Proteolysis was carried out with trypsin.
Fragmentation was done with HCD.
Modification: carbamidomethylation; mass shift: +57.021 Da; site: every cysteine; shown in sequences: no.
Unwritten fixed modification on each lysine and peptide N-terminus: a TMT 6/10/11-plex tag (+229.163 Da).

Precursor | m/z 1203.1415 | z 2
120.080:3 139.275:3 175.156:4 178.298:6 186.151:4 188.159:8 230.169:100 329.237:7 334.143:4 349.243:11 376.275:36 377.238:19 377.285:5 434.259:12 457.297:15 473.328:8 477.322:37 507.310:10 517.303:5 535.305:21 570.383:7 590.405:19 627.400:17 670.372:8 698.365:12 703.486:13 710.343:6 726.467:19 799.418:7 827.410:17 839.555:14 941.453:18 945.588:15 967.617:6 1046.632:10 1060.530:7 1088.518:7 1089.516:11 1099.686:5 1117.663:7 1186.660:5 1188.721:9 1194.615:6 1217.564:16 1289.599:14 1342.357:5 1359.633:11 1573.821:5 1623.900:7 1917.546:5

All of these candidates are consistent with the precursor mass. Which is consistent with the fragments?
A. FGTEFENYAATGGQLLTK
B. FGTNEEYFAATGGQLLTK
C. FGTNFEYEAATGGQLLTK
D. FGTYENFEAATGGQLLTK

D, that is, FGTYENFEAATGGQLLTK.

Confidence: 99%
Peak assignments: 120.080: immonium F, 230.169: intact tag, 349.243: a1, 376.275: y1, 377.238: b1, 434.259: b2, 477.322: y2, 507.310: a3, 535.305: b3, 590.405: y3, 670.372: a4, 698.365: b4, 703.486: y4, 799.418: a5, 827.410: b5, 941.453: b6, 945.588: y7, 1046.632: y8, 1060.530: a7, 1088.518: b7, 1117.663: y9, 1188.721: y10, 1194.615: p-NH3(2+), 1217.564: b8, 1359.633: b10